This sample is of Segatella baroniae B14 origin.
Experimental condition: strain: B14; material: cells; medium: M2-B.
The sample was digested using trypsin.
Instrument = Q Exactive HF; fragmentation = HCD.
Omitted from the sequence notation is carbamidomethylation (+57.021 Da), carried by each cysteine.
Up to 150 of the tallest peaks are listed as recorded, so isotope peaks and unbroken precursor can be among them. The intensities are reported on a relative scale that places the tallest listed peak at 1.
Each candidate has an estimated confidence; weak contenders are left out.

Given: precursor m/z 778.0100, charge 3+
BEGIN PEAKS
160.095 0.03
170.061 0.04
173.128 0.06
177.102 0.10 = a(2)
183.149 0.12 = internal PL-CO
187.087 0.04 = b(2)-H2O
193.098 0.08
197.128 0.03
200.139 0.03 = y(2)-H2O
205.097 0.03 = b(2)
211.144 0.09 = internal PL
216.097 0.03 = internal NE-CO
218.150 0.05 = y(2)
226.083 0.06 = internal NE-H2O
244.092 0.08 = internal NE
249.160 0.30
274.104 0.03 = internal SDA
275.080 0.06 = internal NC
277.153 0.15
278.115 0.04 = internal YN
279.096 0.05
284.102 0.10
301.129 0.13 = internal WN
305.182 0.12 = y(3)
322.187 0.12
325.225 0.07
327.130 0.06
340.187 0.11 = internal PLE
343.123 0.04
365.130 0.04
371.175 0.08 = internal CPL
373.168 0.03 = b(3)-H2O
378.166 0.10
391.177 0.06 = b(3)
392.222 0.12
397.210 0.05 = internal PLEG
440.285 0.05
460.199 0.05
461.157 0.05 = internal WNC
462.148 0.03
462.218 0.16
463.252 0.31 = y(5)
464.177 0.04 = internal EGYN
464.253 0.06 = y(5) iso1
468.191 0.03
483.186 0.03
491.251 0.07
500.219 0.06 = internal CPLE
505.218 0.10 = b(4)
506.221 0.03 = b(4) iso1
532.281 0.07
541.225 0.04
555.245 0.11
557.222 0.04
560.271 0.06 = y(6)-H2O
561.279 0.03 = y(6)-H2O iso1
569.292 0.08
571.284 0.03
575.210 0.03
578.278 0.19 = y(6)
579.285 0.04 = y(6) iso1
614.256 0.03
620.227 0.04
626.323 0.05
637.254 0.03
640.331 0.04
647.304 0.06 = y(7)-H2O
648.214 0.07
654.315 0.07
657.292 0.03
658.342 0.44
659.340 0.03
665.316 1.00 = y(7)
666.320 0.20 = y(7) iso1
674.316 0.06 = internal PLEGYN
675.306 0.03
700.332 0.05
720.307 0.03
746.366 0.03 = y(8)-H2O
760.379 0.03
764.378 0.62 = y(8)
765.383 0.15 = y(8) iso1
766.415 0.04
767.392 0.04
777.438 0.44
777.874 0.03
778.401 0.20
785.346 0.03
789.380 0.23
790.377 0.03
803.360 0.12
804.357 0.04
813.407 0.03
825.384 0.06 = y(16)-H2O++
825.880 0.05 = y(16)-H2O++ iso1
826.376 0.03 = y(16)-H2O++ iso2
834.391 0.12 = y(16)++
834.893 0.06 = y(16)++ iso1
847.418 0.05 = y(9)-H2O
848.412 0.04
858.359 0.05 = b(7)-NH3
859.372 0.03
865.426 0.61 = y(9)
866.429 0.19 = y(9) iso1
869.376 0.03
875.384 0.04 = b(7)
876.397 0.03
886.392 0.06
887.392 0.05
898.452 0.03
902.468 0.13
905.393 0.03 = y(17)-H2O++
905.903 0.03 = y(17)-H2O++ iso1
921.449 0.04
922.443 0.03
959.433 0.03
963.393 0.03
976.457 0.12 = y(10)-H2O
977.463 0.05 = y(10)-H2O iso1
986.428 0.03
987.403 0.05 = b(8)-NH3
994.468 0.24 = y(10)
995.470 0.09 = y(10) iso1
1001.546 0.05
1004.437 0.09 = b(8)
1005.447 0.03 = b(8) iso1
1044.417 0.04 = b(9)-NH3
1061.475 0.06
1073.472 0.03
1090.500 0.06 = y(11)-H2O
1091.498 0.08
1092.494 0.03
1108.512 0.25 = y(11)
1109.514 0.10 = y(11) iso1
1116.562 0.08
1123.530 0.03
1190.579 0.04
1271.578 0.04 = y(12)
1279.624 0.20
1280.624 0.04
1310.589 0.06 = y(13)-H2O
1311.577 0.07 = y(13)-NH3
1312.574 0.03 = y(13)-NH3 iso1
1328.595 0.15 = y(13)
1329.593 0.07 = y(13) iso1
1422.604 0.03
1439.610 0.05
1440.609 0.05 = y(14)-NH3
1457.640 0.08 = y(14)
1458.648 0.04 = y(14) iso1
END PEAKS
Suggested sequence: GFWNCPLEGYNETVSDASSAK (firm)
Mods: only the fixed ones
Source protein: Sialic acid-specific 9-O-acetylesterase (PBR_0354, D8DY05)
Protein positions: 122-142
Organism: Segatella baroniae